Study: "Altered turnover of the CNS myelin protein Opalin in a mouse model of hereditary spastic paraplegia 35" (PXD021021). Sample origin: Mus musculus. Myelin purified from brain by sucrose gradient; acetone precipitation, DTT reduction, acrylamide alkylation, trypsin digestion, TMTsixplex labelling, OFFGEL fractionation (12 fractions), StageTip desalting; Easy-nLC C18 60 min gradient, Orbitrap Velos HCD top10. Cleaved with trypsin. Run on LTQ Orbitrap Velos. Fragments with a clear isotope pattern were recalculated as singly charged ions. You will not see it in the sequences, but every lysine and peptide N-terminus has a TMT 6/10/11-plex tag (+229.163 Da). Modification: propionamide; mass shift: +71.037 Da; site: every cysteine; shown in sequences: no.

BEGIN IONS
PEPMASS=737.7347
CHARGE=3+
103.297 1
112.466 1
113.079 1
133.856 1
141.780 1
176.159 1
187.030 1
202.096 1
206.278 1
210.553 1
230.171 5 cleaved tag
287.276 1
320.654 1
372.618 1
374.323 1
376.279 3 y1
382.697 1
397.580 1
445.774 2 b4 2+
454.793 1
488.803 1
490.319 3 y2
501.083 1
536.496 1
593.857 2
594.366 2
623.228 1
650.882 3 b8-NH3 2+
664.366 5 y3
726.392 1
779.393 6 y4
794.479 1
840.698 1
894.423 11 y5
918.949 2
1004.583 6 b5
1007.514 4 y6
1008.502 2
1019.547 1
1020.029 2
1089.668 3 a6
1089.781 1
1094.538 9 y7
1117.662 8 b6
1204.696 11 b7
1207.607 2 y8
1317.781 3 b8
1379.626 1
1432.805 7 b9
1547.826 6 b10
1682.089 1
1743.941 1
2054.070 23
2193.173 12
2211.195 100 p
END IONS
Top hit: KSSENLSLDDCNK
Certainty: high, 99%
Mods: only the fixed ones | Chemical formula: C84[13C]12H162N21[15N]3O32S | Precursor error: +0.1 ppm | Explained intensity: 71% | Backbone bonds with an ion: 9 of 12 | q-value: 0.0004 | Protein match: MAP7 domain-containing protein 2 (Map7d2, A2AG50) | Residues: 750-762 | Species: Mus musculus | Observed mass: 2210.182 Da